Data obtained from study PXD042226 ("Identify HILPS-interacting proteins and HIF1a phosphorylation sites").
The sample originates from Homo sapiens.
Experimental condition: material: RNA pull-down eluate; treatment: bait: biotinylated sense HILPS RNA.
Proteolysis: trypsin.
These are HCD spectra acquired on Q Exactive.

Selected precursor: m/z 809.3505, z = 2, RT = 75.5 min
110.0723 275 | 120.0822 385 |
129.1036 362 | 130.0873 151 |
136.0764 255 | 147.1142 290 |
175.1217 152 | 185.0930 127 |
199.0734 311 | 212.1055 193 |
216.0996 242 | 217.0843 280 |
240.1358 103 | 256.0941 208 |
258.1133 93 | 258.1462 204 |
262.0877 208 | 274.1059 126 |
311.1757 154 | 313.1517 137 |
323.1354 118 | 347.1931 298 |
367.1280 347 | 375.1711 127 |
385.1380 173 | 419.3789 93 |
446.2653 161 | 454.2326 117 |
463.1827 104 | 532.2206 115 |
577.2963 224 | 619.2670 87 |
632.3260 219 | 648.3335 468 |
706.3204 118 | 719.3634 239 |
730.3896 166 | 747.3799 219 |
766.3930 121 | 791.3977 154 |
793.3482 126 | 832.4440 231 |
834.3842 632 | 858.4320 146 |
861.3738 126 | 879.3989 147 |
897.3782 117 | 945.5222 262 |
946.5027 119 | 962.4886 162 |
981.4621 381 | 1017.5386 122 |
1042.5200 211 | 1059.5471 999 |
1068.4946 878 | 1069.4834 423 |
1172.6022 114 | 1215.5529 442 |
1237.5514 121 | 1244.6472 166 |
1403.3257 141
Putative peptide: EGSEFSFSDGEVAEK, 98%
Mods: none; Formula: C69H100N16O29; Error: +1.4 ppm; Matched intensity: 35%
Assignments:
- Imm-F, 120.0822
- y1-H2O, 129.1036
- y1-NH3, 130.0873
- y1, 147.1142
- b3-H2O, 256.0941
- y2-H2O, 258.1462
- b3, 274.1059
- y3, 347.1931
- b4-H2O, 385.1380
- y4, 446.2653
- y6, 632.3260
- y8, 834.3842
- y9, 981.4621
- y10, 1068.4946
- y11, 1215.5529